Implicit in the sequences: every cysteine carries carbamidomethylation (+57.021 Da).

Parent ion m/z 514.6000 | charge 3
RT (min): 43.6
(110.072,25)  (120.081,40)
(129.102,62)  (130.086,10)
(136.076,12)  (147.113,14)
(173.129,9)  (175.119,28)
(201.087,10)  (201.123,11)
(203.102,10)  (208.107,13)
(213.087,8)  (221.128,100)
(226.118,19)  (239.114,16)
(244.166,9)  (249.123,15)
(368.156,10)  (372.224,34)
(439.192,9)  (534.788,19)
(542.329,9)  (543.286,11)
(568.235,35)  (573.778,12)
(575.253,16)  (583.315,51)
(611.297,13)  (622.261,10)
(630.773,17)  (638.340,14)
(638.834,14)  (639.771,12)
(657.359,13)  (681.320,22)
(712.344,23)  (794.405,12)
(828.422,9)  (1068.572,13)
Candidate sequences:
  TFQPPDAKDGLPQK (0.90)
Modified residues: none; Calculated monoisotopic mass: 1540.7886 Da; Protein: Synaptopodin-2 (SYNPO2, Q9UMS6); Protein positions: 978-991; Observed mass: 1540.778 Da
Peak assignments: immonium F (120.081) | y1-18 (129.102) | y1-17 (130.086) | y1 (147.113) | int(PD) (213.087) | a2 (221.128) | int(QP) (226.118) | b2 (249.123) | y3 (372.224) | y10^2 (534.788) | y5 (542.329) | y11^2 (583.315) | y12-18^2 (638.340) | y12-17^2 (638.834) | y6 (657.359) | y10 (1068.572)

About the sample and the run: Source species: Homo sapiens. Experimental condition: material: saphenous vein tissue; clinical group: varicose vein; extract: 4 M guanidine hydrochloride extract. Peptide fragmentation: HCD.